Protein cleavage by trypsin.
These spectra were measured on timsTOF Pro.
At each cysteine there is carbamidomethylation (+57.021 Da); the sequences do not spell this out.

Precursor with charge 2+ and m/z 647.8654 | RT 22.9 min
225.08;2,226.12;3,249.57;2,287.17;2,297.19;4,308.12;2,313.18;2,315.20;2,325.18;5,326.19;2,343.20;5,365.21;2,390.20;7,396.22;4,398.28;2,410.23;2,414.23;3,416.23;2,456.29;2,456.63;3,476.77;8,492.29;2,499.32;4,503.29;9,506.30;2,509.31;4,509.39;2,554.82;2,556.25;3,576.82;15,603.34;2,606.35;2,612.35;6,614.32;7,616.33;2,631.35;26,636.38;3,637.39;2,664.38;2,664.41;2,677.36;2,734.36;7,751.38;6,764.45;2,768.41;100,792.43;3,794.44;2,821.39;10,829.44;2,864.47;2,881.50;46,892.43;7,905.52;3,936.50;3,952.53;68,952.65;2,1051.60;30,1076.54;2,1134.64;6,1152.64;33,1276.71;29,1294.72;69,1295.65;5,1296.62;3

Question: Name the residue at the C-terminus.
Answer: That is arginine (R).

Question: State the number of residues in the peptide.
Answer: Peptide length = 12 residues.

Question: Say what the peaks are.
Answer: b3-H2O at 226.12, b4-H2O at 325.18, b4 at 343.20, y3 at 390.20, b5-H2O at 396.22, b5 at 414.23, y8^2 at 476.77, y4 at 503.29, b6-H2O at 509.31, y10^2 at 576.82, y11-H2O^2 at 603.34, y11^2 at 612.35, y5-NH3 at 614.32, y5 at 631.35, a7 at 636.38, b7 at 664.38, y6-NH3 at 751.38, y6 at 768.41, b8 at 792.43, y7-NH3 at 864.47, y7 at 881.50, b9 at 905.52, y8 at 952.53, y9 at 1051.60, y10-H2O at 1134.64, y10 at 1152.64, precursor at 1294.72

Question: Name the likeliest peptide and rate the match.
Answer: AATVALHQLNTR
Confidence: 99%

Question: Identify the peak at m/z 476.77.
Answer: The identity of the m/z 476.77 peak is y8^2: the last 8 residues (ALHQLNTR), charge 2+.

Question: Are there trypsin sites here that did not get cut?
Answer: Count: 0.

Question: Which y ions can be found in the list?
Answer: y3, y4, y5, y6, y7, y8, y9, y10 and y11.

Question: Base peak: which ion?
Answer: Ion: y6. m/z: 768.41. Corresponds to the last 6 residues (HQLNTR), charge 1+.